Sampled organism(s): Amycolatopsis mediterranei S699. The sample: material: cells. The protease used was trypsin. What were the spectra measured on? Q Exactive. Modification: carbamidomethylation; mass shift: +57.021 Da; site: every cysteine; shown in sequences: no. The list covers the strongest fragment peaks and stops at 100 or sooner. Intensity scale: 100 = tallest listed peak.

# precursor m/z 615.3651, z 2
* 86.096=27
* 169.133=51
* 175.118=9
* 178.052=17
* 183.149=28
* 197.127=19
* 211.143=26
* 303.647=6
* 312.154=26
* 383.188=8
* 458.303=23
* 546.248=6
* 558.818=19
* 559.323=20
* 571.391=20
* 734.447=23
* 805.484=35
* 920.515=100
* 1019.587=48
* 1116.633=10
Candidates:
* LPVDAYLGLLR, 99%
Mods: none | Error: -1.9 ppm | Intensity explained: 96% | Bond coverage: 8 of 10 | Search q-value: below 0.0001 | Source protein: alcohol dehydrogenase (NADP(+)) (RAM_02285, A0A9R0U5V7) | Taxon: Amycolatopsis mediterranei | Order not fixed by the main ion series: G8-L10
Ions assigned: 175.118 (y1) | 458.303 (y4) | 571.391 (y5) | 734.447 (y6) | 805.484 (y7) | 920.515 (y8) | 1019.587 (y9) | 1116.633 (y10) | 558.818 (y10++) | 211.143 (b2) | 183.149 (a2) | 169.133 (internal PV-CO) | 197.127 (internal PV) | 312.154 (internal PVD) | 383.188 (internal PVDA) | 546.248 (internal PVDAY) | 86.096 (immonium L/I) | 559.323 (y10++ isotope)